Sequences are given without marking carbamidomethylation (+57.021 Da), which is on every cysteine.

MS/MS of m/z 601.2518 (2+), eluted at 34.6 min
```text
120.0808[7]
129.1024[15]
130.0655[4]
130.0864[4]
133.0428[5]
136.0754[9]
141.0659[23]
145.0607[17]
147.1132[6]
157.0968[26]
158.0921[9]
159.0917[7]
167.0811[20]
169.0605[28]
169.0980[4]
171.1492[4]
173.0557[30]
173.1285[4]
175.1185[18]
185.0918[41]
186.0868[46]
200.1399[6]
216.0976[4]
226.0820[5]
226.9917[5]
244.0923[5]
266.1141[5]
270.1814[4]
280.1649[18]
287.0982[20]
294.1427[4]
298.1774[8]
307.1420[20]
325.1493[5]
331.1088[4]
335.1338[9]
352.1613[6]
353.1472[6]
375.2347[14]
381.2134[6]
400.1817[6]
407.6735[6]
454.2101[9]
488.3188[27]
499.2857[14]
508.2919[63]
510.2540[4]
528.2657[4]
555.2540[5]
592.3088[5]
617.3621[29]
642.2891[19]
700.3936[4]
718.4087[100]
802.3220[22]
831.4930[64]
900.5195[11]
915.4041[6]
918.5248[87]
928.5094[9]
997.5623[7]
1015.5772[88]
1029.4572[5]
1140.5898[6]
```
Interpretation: [Carbamyl]-ENLCSTFCK
Reliability: good
Modified residues: carbamylation on the N-terminus; Elemental formula: C48H76N14O18S2; Error: -1.1 ppm; Explained intensity: 18%; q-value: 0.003; Protein: Alpha-S2-casein (CSN1S2, P02663); Residues: 48-56; Taxon: Bos taurus
Interpreted peaks: {"b1": 173.0557, "y6": 802.3220, "b2": 287.0982, "y2": 307.1420, "y5": 642.2891, "a1": 145.0607, "y1-H2O": 129.1024, "y3": 454.2101, "imm. F": 120.0808, "y1": 147.1132, "y7": 915.4041, "b3": 400.1817, "y4": 555.2540, "imm. C(cam)": 133.0428, "y8": 1029.4572, "y1-NH3": 130.0864}

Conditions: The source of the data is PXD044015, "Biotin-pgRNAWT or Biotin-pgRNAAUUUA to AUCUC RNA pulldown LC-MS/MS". Biological source: Homo sapiens. Conditions of this sample: material: cell lysate; extract: RNA pulldown eluate (biotinylated pgRNA bait). Cleaved with trypsin. Fragment spectra were generated by HCD and measured on Orbitrap Exploris 480.